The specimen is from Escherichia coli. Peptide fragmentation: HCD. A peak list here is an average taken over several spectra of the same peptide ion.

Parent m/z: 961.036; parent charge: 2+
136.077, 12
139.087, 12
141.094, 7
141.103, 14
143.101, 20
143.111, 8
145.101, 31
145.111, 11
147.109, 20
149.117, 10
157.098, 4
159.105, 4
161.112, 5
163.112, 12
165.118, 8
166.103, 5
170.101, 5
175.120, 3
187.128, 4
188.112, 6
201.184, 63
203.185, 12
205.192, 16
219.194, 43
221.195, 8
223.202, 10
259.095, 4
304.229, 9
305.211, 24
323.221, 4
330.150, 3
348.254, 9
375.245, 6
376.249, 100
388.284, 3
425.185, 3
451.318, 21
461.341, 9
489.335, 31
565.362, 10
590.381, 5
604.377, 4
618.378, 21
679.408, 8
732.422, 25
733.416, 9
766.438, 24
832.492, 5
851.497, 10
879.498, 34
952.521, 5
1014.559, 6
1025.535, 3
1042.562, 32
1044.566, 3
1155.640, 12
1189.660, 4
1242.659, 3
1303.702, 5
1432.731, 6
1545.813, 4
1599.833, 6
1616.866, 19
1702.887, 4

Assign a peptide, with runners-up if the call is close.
{"[iTRAQ8plex]-AIENFYISNNK[iTRAQ8plex]": "99%"}

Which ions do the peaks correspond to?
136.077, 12 [Imm-Y]
139.087, 12 [?]
141.094, 7 [?]
141.103, 14 [?]
143.101, 20 [?]
143.111, 8 [?]
145.101, 31 [?]
145.111, 11 [?]
147.109, 20 [?]
149.117, 10 [?]
157.098, 4 [?]
159.105, 4 [?]
161.112, 5 [?]
163.112, 12 [?]
165.118, 8 [?]
166.103, 5 [?]
170.101, 5 [?]
175.120, 3 [?]
187.128, 4 [?]
188.112, 6 [?]
201.184, 63 [?]
203.185, 12 [?]
205.192, 16 [?]
219.194, 43 [?]
221.195, 8 [?]
223.202, 10 [?]
259.095, 4 [?]
304.229, 9 [?]
305.211, 24 [intact tag]
323.221, 4 [?]
330.150, 3 [?]
348.254, 9 [a1]
375.245, 6 [?]
376.249, 100 [b1]
388.284, 3 [?]
425.185, 3 [internal NFY]
451.318, 21 [y1]
461.341, 9 [a2]
489.335, 31 [b2]
565.362, 10 [y2]
590.381, 5 [a3]
604.377, 4 [?]
618.378, 21 [b3]
679.408, 8 [y3]
732.422, 25 [b4]
733.416, 9 [b4 isotope]
766.438, 24 [y4]
832.492, 5 [?]
851.497, 10 [a5]
879.498, 34 [b5]
952.521, 5 [prec-NH3++]
1014.559, 6 [a6]
1025.535, 3 [b6-NH3]
1042.562, 32 [b6]
1044.566, 3 [?]
1155.640, 12 [b7]
1189.660, 4 [y7]
1242.659, 3 [b8]
1303.702, 5 [y8]
1432.731, 6 [y9]
1545.813, 4 [y10]
1599.833, 6 [?]
1616.866, 19 [?]
1702.887, 4 [?]

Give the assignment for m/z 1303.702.
m/z 1303.702 is identified as y8, representing the last 8 residues (NFYISNNK), charge 1+.